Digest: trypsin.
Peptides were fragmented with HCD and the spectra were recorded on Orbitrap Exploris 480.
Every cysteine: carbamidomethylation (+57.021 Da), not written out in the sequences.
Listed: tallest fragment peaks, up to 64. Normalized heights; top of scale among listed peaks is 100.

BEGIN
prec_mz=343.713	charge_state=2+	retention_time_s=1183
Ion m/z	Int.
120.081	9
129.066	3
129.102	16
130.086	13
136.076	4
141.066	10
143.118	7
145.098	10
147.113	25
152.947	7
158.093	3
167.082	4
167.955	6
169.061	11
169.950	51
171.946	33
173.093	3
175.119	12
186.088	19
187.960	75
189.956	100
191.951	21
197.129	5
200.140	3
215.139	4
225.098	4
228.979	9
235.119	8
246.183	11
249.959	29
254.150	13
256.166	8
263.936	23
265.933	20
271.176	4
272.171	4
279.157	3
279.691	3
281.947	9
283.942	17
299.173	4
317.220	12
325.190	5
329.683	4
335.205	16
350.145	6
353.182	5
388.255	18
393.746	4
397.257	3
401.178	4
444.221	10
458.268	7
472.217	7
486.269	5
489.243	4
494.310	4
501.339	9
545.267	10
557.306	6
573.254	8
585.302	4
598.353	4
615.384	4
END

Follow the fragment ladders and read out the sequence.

Given a precursor m/z of 343.713 and a charge of 2+, the neutral mass equals 685.411 Da.

The y series goes from the C-terminus, and its starting value is water plus a proton (19.018):
y1 147.113: +128.095 = K
y2 246.183: +99.070 = V
y3 317.220: +71.037 = A
y4 388.255: +71.035 = A
y5 501.339: +113.084 = L/I
y6 615.384: +114.045 = N
Beyond the last y ion, up to the whole peptide (MH+): 71.03 = A

Starting from a proton (1.007), the b series reads from the N-terminus:
b2 186.088: +185.081 = maybe A + N, or G + Q; order not shown
b3 299.173: +113.085 = L/I

matched_peptide = ANIAAVK; calculated_mass = 685.412 Da. Note that the steps do not separate L from I.

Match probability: 99%
Marked peaks: [(129.102, "y1-H2O"), (130.086, "y1-NH3"), (147.113, "y1"), (158.093, "a2"), (169.061, "b2-NH3"), (186.088, "b2"), (246.183, "y2"), (256.166, "int(IAA)"), (271.176, "a3"), (299.173, "b3"), (317.220, "y3"), (335.205, "precursor-NH3^2"), (353.182, "b4-NH3"), (388.255, "y4"), (501.339, "y5"), (598.353, "y6-NH3"), (615.384, "y6")]